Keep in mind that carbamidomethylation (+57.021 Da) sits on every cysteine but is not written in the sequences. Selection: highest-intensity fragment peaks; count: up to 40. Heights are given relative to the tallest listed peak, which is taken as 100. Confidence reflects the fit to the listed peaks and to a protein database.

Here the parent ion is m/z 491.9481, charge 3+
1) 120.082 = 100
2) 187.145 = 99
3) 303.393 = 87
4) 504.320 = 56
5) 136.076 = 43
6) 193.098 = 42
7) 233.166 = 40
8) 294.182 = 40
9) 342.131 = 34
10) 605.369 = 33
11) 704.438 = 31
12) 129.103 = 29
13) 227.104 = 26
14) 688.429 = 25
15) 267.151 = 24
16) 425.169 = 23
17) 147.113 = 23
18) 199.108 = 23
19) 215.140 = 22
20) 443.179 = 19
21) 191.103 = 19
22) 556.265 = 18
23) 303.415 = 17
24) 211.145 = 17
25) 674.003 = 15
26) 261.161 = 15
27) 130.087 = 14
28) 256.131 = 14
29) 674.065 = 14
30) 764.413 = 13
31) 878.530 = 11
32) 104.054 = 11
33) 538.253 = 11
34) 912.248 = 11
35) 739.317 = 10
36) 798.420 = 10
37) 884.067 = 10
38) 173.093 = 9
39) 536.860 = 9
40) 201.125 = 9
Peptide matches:
1) TLPEDTLVTPIFK, probability 99%
Mods: none
Formula: C69H112N14O21
Monoisotopic mass: 1472.8126 Da
Precursor error: +6.7 ppm
Intensity explained: 61%
Cleavages seen: 7 of 12
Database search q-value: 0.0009
Protein match: NADH dehydrogenase [ubiquinone] 1 alpha subcomplex subunit 13 (ND-B16.6, Q9W402)
Neutral mass: 1472.822 Da
Order taken from the database: T1-L2, P3-D5, T6-L7, P10-I11
Assigned peaks:
147.113: y1
294.182: y2
504.320: y4
605.369: y5
704.438: y6
215.140: b2
556.265: b5
129.103: y1-H2O
130.087: y1-NH3
538.253: b5-H2O
187.145: a2
199.108: TP internal
201.125: VT internal
211.145: LP internal
227.104: PE internal
233.166: IF-CO internal
261.161: IF internal
342.131: PED internal
443.179: PEDT internal
120.082: immonium F

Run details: Taxonomy: Drosophila melanogaster. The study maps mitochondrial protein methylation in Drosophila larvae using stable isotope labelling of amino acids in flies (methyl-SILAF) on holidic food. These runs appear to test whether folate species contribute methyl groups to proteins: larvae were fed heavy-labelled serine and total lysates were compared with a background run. The protease used was trypsin. Fragmentation method: HCD.